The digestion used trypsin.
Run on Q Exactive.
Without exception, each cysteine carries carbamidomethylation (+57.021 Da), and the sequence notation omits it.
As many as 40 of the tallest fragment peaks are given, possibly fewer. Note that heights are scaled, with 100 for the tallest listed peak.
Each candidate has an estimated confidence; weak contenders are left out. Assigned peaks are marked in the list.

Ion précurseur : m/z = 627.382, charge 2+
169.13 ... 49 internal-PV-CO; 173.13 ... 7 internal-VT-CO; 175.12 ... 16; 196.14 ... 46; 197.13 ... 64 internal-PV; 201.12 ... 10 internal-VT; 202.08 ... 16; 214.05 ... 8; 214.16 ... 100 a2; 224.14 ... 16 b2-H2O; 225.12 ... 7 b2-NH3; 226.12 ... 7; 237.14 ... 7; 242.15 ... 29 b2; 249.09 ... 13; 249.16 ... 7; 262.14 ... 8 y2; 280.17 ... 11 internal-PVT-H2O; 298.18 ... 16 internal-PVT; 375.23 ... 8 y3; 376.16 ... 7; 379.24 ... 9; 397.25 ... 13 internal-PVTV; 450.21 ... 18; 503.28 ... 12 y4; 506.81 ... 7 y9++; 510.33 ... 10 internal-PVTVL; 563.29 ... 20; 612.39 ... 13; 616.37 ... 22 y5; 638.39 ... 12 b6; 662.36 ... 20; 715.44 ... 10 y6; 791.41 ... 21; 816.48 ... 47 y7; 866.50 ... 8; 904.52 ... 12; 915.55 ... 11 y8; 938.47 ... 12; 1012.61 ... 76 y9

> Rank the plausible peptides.
1. QIPVTVLQLDK (prob. 99%)

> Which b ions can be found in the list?
b2 and b6.

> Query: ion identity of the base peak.
At m/z 214.16 the ion is a2, which denotes the first 2 residues (QI), charge 1+, minus CO.

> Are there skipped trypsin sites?
No missed sites.